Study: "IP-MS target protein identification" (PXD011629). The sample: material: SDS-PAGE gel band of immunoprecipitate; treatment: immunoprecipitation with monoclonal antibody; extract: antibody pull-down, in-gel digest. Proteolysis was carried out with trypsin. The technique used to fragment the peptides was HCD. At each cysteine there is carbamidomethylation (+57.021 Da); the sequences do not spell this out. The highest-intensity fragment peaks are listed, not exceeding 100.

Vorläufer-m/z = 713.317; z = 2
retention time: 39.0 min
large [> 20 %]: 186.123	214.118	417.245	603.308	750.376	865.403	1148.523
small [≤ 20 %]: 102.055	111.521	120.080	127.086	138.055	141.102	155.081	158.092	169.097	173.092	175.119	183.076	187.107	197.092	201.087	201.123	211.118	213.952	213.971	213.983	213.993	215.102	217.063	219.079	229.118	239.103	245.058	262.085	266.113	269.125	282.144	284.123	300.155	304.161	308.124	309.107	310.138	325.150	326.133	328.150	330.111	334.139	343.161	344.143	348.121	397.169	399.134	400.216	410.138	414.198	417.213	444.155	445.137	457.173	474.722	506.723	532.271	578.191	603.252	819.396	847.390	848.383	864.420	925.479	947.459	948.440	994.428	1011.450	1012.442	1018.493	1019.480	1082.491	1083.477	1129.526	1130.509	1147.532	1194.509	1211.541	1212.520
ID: NVEAM[+15.9949]N[+0.9840]FADIER (very strong)
Modifications: oxidation on M5 and deamidation on N6
Chemical formula: C59H92N16O23S
Monoisotopic mass: 1424.6242 Da
Explained intensity: 72%
Bond coverage: 10 of 11
Protein's organism: Homo sapiens
Order not fixed by the main ion series: N1-V2
Labelled peaks: imm E at 102.055; imm F at 120.080; y1-NH3 at 158.092; internal-EA-CO at 173.092; y1 at 175.119; internal-EA-H2O at 183.076; a2 at 186.123; b2-NH3 at 197.092; internal-EA at 201.087; internal-VE-CO at 201.123; b2 at 214.118; internal-AM[+15.9949] at 219.079; internal-VE at 229.118; internal-VEA-H2O at 282.144; internal-VEA at 300.155; y2 at 304.161; b3-H2O at 325.150; b3-NH3 at 326.133; internal-EAM[+15.9949]-H2O at 330.111; internal-N[+0.9840]FA at 334.139; b3 at 343.161; internal-EAM[+15.9949] at 348.121; b4-NH3 at 397.169; y3-NH3 at 400.216; internal-M[+15.9949]N[+0.9840]F at 410.138; b4 at 414.198; y3 at 417.245; y8-CH4SO²⁺ at 474.722; y8²⁺ at 506.723; y4 at 532.271; y5 at 603.308; y6 at 750.376; y7-H2O at 847.390; y7-NH3 at 848.383; y7 at 865.403; y8-CH4SO at 948.440; y8-H2O at 994.428; y8 at 1012.442; y9-CH4SO at 1019.480; y9 at 1083.477; y10-CH4SO at 1148.523; y10-H2O at 1194.509; y10 at 1212.520